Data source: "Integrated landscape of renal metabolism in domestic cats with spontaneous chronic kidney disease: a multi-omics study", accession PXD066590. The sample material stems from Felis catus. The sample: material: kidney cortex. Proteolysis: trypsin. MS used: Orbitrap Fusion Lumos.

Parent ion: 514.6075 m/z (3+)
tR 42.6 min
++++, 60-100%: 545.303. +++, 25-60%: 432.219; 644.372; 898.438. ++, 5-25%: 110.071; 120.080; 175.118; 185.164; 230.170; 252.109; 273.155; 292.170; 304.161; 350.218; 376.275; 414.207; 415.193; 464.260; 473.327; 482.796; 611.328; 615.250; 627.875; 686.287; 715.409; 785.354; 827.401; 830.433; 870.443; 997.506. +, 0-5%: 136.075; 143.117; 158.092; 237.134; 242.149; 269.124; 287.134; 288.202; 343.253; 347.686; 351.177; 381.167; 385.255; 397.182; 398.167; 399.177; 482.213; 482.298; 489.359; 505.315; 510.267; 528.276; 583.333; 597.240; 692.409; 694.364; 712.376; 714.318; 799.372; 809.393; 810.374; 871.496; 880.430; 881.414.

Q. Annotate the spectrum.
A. 175.118 y1 +R, 304.161 y2 +E, 432.219 y3 +Q, 545.303 y4 +I, 273.155 y4^2, 644.372 y5 +V, 715.409 y6 +A, 830.433 y7 +D, 350.218 b3 +LVH, 464.260 b4 +N, 611.328 b5 +F, 712.376 b6 +T, 827.401 b7 +D, 414.207 b7^2, 898.438 b8 +A, 997.506 b9 +V, 158.092 y1-17, 287.134 y2-17, 415.193 y3-17, 528.276 y4-17, 694.364 b6-18, 347.686 b6-18^2, 809.393 b7-18, 810.374 b7-17, 880.430 b8-18, 881.414 b8-17, 185.164 a2, 583.333 a5, 870.443 a8, 237.134 internal-VH, 242.149 internal-IQ, 252.109 internal-HN, 351.177 internal-VHN, 399.177 internal-HNF, 110.071 immonium H, 120.080 immonium F

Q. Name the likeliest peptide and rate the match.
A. LVHNFTDAVIQER
Assignment confidence: very high, 99%

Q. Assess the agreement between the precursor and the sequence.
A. The m/z should be 514.6072 in theory, so the error is +0.6 ppm.